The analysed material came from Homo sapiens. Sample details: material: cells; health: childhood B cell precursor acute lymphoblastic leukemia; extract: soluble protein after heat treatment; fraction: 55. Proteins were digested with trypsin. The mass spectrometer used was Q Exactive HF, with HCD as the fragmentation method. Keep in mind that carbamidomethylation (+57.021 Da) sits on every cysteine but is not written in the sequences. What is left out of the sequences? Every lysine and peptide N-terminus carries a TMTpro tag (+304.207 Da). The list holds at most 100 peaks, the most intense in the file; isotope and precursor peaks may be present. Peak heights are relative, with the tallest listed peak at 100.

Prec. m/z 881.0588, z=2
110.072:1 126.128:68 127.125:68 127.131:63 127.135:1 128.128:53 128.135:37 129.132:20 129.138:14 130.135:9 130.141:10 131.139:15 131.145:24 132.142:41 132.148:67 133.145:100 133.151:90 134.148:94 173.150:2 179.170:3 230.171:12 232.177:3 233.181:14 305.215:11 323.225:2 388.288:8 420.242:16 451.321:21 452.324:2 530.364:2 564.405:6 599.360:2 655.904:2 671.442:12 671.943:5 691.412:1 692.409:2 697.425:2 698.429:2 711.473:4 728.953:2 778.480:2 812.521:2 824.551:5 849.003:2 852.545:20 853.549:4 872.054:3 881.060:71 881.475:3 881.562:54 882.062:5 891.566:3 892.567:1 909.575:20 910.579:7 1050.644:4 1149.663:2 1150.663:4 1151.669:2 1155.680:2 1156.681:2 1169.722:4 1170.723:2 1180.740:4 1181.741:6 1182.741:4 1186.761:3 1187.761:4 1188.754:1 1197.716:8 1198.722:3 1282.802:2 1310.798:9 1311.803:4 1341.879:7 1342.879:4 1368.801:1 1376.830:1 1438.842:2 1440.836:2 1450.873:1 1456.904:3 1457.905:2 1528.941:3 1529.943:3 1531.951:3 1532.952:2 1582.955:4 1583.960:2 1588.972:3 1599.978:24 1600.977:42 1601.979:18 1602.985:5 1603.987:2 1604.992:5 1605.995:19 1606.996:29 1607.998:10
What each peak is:
451.321 y1 +K
564.405 y2 +I
711.473 y3 +F
812.521 y4 +T
909.575 y5 +P
1341.879 y6 +K
671.442 y6²⁺
420.242 b1 +D
852.545 b2 +K
1050.644 b4 +PT
1197.716 b5 +F
599.360 b5²⁺
1310.798 b6 +I
655.904 b6²⁺
891.566 y5-H2O
824.551 a2
1169.722 a5
1282.802 a6
872.054 precursor-H2O²⁺
881.060 precursor²⁺
778.480 int(KPTF)
305.215 intact tag
126.128 tag reporter
127.125 tag reporter
127.131 tag reporter
127.135 tag reporter
128.128 tag reporter
128.135 tag reporter
129.132 tag reporter
129.138 tag reporter
130.135 tag reporter
130.141 tag reporter
131.139 tag reporter
131.145 tag reporter
132.142 tag reporter
132.148 tag reporter
133.145 tag reporter
133.151 tag reporter
134.148 tag reporter
452.324 y1 13C
671.943 y6²⁺ 13C
853.549 b2 13C
881.562 precursor²⁺ 13C
882.062 precursor²⁺ 13C2
892.567 y5-H2O 13C
910.579 y5 13C
1170.723 a5 13C
1198.722 b5 13C
1311.803 b6 13C
1342.879 y6 13C
Candidate: DKPTFIK (confident)
Chemical formula: C64[13C]21H140N12[15N]6O20 | Intensity explained: 80% | Species: Homo sapiens | Residues whose order the peaks leave open: none